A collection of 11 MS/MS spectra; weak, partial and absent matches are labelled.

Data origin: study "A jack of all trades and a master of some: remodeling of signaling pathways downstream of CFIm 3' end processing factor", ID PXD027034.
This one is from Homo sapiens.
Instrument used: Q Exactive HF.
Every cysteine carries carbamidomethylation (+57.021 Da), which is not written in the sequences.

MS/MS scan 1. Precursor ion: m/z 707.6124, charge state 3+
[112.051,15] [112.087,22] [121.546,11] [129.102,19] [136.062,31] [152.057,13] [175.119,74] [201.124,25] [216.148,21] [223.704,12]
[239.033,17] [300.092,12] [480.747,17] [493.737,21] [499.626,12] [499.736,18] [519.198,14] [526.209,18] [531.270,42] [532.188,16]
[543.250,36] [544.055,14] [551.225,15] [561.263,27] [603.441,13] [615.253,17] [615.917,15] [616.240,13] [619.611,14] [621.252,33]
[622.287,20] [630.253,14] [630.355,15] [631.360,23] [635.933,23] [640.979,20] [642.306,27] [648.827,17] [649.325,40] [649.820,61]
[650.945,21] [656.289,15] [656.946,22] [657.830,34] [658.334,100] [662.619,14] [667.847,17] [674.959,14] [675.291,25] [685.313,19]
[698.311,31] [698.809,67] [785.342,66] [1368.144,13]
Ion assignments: nothing assigned
ID: no peptide assigned

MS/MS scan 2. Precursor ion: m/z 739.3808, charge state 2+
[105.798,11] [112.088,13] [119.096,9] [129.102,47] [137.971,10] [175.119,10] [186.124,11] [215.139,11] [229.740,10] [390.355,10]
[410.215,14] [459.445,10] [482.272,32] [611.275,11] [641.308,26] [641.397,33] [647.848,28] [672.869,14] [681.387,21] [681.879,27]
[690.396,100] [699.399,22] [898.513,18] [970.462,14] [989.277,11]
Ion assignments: nothing assigned
ID: not identified

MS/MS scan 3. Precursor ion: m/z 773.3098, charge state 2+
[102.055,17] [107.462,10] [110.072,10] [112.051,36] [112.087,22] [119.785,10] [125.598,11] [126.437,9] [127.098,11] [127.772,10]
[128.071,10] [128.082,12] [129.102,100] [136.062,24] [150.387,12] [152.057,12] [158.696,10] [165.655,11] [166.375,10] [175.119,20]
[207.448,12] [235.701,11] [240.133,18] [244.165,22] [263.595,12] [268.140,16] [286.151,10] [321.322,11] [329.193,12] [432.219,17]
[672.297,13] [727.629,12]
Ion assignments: nothing assigned
ID: none found

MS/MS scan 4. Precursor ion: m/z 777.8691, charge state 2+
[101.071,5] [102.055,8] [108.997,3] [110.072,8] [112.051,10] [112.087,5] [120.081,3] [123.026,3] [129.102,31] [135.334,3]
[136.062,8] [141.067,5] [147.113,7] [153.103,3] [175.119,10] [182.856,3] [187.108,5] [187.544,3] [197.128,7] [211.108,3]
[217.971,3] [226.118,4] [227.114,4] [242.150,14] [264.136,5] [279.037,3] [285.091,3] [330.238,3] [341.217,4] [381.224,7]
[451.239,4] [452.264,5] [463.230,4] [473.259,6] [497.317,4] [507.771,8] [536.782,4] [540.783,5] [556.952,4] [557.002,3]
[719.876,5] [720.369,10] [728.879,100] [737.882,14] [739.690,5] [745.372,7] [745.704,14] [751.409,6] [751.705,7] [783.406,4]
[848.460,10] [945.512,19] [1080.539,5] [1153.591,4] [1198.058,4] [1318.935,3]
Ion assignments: nothing assigned
ID: unidentified

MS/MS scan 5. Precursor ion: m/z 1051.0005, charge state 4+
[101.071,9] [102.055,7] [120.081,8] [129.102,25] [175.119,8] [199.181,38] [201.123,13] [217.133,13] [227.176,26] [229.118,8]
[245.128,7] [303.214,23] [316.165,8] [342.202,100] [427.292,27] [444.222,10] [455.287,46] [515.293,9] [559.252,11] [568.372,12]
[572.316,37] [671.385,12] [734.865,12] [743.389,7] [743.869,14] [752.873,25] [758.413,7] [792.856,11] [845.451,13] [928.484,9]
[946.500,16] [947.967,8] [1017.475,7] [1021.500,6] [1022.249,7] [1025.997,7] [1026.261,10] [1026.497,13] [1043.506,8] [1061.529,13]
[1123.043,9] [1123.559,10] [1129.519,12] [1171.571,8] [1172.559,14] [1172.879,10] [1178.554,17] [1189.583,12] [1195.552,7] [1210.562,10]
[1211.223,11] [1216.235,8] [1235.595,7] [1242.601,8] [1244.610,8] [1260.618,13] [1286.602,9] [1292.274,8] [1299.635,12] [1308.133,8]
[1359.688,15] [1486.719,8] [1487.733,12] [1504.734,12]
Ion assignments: nothing assigned
ID: no peptide assigned

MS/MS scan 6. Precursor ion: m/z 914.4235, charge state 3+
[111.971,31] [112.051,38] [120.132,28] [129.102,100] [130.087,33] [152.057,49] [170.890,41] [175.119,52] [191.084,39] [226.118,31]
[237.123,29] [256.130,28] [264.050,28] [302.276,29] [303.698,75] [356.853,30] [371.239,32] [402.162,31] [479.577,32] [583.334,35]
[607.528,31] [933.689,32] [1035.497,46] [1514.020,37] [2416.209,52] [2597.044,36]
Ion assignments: nothing assigned
ID: unidentified

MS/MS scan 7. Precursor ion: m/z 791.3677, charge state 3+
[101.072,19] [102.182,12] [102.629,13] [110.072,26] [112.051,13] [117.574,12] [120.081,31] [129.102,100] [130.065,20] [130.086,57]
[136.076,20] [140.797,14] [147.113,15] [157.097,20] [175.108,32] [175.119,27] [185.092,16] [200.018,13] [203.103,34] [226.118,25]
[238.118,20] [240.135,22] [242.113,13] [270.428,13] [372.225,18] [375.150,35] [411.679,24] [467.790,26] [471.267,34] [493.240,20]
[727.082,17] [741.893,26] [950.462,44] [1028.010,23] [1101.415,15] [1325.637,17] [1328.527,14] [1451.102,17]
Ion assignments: nothing assigned
ID: no reliable match

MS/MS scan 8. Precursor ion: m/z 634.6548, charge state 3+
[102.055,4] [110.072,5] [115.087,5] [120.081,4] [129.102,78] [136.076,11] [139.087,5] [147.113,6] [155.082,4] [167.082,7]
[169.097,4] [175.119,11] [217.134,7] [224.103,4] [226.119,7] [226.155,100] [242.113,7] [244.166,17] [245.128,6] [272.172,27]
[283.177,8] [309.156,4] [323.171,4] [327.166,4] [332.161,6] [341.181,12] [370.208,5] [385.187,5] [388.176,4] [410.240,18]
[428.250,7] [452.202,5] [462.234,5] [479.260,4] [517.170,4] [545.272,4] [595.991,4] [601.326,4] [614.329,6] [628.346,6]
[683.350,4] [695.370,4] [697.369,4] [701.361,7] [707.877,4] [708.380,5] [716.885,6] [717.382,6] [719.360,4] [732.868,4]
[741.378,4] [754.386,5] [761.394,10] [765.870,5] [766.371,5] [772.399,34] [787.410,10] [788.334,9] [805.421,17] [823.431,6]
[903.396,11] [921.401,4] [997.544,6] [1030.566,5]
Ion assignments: nothing assigned
ID: no reliable match

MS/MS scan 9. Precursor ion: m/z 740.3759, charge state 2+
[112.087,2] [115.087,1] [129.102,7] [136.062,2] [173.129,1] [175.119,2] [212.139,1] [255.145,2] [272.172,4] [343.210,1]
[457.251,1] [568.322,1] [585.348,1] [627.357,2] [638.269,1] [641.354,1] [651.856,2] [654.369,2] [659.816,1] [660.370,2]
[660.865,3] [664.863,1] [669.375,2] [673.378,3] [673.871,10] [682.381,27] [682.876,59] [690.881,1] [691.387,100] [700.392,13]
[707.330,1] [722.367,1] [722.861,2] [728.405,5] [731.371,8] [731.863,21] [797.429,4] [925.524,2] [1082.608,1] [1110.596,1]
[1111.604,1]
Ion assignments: nothing assigned
ID: none found

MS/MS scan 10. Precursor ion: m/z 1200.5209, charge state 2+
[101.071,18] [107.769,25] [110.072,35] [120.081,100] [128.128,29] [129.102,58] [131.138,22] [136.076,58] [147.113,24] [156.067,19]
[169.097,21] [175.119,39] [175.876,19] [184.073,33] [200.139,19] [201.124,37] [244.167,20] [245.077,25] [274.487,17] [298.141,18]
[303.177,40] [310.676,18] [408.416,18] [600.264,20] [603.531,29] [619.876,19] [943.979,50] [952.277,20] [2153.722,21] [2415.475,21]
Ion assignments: nothing assigned
ID: not identified

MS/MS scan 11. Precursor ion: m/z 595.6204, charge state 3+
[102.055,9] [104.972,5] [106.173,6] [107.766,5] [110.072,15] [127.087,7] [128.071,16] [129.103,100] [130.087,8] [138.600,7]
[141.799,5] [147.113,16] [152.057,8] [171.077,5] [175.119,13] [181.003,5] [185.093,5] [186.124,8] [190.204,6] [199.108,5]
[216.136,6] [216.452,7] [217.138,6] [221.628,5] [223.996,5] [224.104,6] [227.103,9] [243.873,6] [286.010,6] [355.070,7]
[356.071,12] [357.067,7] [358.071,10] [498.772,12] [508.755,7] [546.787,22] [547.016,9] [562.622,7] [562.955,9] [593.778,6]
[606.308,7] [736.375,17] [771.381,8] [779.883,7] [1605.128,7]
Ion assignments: nothing assigned
ID: no peptide assigned